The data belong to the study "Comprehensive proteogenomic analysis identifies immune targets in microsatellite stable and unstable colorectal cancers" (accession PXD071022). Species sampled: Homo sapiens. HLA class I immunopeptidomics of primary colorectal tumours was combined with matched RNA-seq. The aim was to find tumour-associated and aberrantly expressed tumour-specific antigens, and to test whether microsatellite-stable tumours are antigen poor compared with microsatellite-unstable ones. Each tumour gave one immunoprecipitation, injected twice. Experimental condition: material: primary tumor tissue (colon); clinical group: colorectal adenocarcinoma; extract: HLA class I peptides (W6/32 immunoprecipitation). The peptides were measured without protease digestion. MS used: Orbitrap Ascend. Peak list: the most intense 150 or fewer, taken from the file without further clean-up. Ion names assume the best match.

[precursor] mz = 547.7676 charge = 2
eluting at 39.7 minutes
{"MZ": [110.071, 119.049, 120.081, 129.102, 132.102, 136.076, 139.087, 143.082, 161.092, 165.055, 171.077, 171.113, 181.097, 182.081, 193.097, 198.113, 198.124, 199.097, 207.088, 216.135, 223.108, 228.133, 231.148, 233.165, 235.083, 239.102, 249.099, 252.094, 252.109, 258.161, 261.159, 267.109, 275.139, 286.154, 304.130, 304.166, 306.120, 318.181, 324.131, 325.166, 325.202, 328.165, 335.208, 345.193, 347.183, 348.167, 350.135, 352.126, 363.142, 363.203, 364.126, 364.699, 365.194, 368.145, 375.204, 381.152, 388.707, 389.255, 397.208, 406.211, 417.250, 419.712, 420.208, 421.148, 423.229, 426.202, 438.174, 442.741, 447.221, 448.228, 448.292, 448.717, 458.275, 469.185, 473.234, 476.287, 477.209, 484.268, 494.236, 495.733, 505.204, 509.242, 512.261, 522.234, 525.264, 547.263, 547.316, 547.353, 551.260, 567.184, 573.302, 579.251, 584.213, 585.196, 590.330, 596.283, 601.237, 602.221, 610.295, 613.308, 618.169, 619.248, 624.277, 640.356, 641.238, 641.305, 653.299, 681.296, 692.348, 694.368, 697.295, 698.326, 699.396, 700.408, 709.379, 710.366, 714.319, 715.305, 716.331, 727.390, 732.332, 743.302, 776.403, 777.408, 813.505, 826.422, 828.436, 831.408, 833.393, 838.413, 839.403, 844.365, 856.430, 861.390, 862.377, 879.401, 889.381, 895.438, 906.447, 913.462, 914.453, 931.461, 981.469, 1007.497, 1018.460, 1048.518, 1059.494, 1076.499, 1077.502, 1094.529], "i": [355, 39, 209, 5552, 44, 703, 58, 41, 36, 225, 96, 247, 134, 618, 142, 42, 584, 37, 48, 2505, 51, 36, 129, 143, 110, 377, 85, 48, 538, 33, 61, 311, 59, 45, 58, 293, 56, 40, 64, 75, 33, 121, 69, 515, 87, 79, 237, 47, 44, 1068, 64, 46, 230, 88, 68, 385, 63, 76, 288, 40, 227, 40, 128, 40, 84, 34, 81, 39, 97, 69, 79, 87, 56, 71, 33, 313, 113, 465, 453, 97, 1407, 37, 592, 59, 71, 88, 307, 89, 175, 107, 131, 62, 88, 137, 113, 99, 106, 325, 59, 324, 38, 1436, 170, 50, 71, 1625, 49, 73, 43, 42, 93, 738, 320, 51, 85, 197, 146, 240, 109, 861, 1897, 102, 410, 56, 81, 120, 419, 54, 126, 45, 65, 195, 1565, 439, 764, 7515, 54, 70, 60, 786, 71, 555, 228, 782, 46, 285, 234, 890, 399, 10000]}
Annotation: 110.071 H immonium | 120.081 F immonium | 136.076 Y immonium | 182.081 y1 | 198.124 b2-18 | 216.135 b2 | 228.133 int(LN) | 233.165 int(FL-28) | 239.102 y2 | 249.099 int(HE-18) | 252.109 int(NH) | 261.159 int(FL) | 267.109 int(HE) | 306.120 int(HEG-18) | 324.131 int(HEG) | 335.208 a3 | 345.193 b3-18 | 350.135 y3-18 | 363.142 int(NHE-18) | 363.203 b3 | 365.194 int(LNH) | 368.145 y3 | 375.204 int(FLN) | 381.152 int(NHE) | 389.255 int(KFL) | 419.712 b7-18^2+ | 420.208 b7-17^2+ | 438.174 int(NHEG) | 448.292 a4 | 448.717 b8-17^2+ | 458.275 b4-18 | 476.287 b4 | 494.236 int(LNHE) | 495.733 y8-17^2+ | 505.204 y4 | 512.261 int(FLNH) | 573.302 b5-17 | 590.330 b5 | 601.237 y5-18 | 602.221 y5-17 | 619.248 y5 | 699.396 a6 | 709.379 b6-18 | 710.366 b6-17 | 714.319 y6-18 | 715.305 y6-17 | 727.390 b6 | 732.332 y6 | 828.436 a7 | 839.403 b7-17 | 856.430 b7 | 861.390 y7-18 | 862.377 y7-17 | 879.401 y7 | 895.438 b8-18 | 913.462 b8 | 1007.497 y8 | 1094.529 p
Leading candidate: SKFLNHEGY
Estimated probability: 99%
Calculated mass: 1093.5193 Da | Precursor mass error: +1.3 ppm | Explained intensity: 69% | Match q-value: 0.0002 | From protein: RING finger and SPRY domain-containing protein 1 (RSPRY1, Q96DX4) | Organism: Homo sapiens | Precursor neutral mass: 1093.521 Da